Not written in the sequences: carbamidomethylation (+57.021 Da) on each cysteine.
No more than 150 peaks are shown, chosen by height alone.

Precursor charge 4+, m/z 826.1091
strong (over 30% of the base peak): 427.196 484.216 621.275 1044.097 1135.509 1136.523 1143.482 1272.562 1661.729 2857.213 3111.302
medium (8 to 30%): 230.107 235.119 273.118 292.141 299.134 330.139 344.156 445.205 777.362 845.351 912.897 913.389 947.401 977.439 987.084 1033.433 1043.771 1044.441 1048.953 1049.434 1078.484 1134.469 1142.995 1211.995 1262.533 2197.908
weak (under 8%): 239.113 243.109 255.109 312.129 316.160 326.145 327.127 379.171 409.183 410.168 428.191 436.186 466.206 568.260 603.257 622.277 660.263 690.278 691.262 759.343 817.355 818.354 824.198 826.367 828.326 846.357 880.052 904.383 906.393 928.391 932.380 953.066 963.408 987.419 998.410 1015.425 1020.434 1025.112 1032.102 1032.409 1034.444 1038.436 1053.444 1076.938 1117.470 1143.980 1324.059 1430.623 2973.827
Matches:
1. TAGNTGYNTHSTGNTYGSSGTHGTAEGVHGPHSS (very high)
PTMs: none | Calculated monoisotopic mass: 3300.4053 Da | Explained intensity: 67% | Cleavages seen: 22 of 33 | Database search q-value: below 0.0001 | Source protein: Uncharacterized protein (SMACR_08340, A0A8S8ZIX7) | Species: Sordaria macrospora | Observed mass: 3300.407 Da | Termini: one end was not made by the enzyme | Order taken from the database: T1-A2, G3-N4, G6-H10, G17-S18, G20-T21, G27-V28, H32-S34
Identified fragments:
y3 +HSS	330.139
y4 +P	427.196
y5 +G	484.216
y6 +H	621.275
y8 +GV	777.362
y9 +E	906.393
y10 +A	977.439
y11 +T	1078.484
y12 +G	1135.509
y12(2+)	568.260
y12(3+)	379.171
y13 +H	1272.562
y15 +GT	1430.623
y16(2+) +S	759.343
y18 +GS	1661.729
y19(2+) +Y	912.897
y20(2+) +T	963.408
y21(2+) +N	1020.434
y22(2+) +G	1048.953
y23 +T	2197.908
y24(2+) +S	1142.995
y29	2857.213
y29(3+)	953.066
y32(3+) +GNT	1043.771
b4	344.156
b5 +T	445.205
b12(2+)	603.257
b13 +G	1262.533
b21(2+)	1015.425
y3-H2O	312.129
y4-H2O	409.183
y5-H2O	466.206
y24-NH3(2+)	1134.469
y32-H2O	3111.302
b4-H2O	326.145
b4-NH3	327.127
a4	316.160
internal PH	235.119
internal TH	239.113
internal AGN	243.109
internal GNT-H2O	255.109
internal GNT	273.118
internal HGP	292.141
y6 13C	622.277

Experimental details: The sample material stems from Sordaria macrospora. Sample details: strain: R19027 (wild type); genotype: wild type; genome: PRJNA391581; material: mycelium; time: 7 days; medium: BMM liquid medium; method: trypsin digestion, pH 8. For digestion, trypsin was used.